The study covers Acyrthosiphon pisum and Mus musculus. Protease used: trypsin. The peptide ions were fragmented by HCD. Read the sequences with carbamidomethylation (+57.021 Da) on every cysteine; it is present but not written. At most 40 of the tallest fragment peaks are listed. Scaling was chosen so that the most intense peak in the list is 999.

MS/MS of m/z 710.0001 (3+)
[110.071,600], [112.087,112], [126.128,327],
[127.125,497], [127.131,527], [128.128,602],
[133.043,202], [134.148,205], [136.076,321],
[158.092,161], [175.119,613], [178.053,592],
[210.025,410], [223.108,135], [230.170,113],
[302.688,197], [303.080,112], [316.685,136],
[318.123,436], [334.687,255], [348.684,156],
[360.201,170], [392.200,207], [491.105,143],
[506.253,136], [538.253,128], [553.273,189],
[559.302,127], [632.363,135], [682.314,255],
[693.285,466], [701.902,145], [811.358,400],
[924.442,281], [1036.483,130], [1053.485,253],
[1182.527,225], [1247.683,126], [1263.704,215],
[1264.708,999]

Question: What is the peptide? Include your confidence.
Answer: GM[Oxidation]RVVHSYEELEENYTR (prob. 0.99)

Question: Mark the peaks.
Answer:
110.071: H immonium
112.087: R-NH3 immonium
136.076: Y immonium
158.092: y1-NH3
175.119: y1
348.684: b6²⁺
392.200: b7²⁺
538.253: b9²⁺
553.273: y4
559.302: b5
632.363: b6-CH4SO
682.314: y5
811.358: y6
924.442: y7
1053.485: y8
1182.527: y9

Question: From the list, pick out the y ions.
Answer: y1, y4, y5, y6, y7, y8 and y9.

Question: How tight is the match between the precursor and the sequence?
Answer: The theoretical m/z is 709.9970, which gives an error of +4.4 ppm.

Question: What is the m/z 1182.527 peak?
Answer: The peak at m/z 1182.527 is the ion y9, which here means the last 9 residues (EELEENYTR), charge 1+.